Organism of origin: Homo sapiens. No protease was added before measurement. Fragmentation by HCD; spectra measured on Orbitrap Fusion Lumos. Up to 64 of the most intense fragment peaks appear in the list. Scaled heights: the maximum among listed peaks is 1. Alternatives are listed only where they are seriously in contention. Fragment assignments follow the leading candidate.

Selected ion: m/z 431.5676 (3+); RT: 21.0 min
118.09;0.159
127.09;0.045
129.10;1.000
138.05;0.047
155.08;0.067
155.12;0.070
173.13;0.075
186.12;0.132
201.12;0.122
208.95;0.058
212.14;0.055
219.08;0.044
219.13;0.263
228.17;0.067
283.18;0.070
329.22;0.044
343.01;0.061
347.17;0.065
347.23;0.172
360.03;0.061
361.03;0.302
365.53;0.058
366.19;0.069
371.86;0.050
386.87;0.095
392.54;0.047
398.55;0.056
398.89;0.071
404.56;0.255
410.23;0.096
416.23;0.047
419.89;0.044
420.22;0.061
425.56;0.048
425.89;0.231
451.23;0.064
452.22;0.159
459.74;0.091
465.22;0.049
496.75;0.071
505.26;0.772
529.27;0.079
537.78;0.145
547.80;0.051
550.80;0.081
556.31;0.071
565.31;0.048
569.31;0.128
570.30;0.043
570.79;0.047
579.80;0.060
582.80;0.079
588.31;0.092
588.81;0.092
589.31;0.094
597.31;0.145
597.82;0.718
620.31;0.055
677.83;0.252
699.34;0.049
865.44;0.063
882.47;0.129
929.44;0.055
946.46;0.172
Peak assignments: 118.09 = y1 +V; 219.13 = y2 +T; 347.23 = y3 +K; 582.80 = y10^2+; 347.17 = b3 +KAM(ox); 946.46 = b8; 537.78 = b9^2+ +K; 588.31 = b10^2+ +T; 201.12 = y2-H2O; 329.22 = y3-H2O; 550.80 = y10-CH4SO^2+; 283.18 = b3-CH4SO; 882.47 = b8-CH4SO; 929.44 = b8-NH3; 465.22 = b8-NH3^2+; 529.27 = b9-NH3^2+; 579.80 = b10-NH3^2+; 410.23 = p-CH4SO^3+; 425.56 = p-H2O^3+; 425.89 = p-NH3^3+; 588.81 = b10^2+ iso1; 589.31 = b10^2+ iso2
Top hit: KAM(ox)KEENVKTV
How sure: secure, 99%
Alternative assignments: nothing close
Mods: oxidation on M3 | Elemental formula: C54H97N15O19S | Precursor mass error: +0.3 ppm | Matched intensity: 29% | Observed mass: 1291.681 Da